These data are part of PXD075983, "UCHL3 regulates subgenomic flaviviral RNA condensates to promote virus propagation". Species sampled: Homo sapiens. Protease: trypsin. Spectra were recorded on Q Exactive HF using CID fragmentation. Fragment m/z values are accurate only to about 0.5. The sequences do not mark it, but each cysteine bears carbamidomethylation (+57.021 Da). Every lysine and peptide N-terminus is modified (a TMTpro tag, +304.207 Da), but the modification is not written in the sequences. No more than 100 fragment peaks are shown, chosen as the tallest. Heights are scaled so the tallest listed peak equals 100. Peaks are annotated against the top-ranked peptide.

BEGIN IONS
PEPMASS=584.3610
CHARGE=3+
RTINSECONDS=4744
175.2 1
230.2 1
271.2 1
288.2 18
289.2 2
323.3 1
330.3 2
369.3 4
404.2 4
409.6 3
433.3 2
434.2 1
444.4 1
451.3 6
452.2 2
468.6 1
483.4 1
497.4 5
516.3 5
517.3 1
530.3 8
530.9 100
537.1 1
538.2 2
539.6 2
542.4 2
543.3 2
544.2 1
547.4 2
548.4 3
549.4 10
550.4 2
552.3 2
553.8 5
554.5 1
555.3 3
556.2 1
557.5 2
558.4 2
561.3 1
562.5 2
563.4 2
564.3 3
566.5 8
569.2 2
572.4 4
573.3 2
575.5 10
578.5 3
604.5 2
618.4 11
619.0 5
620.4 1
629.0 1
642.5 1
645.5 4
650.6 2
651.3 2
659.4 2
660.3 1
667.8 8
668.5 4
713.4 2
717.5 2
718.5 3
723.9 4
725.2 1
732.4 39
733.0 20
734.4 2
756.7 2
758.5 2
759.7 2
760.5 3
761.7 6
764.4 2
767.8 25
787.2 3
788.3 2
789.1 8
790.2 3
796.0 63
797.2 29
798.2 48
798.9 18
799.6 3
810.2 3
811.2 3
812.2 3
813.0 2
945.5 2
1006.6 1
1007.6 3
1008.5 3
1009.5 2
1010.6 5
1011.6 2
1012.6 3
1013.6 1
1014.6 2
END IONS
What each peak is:
288.2  y2 +LR
516.3  y4 +VE
645.5  y5 +E
1014.6  y8 +QQL
618.4  b5++
732.4  b7++ +VE
789.1  b8++ +L
517.3  y4 isotope
What it could be:
- KQQLEVELR (confidence 99%)
Formula: C65[13C]14H137N17[15N]4O22 | Monoisotopic mass: 1750.0598 Da | Precursor mass error: +0.8 ppm | Explained intensity: 14% | Bond coverage: 5 of 8 | Protein match: Desmoplakin (DSP, P15924) | Taxon: Homo sapiens | Observed mass: 1750.061 Da | Order taken from the database: Q2-L4, V6-E7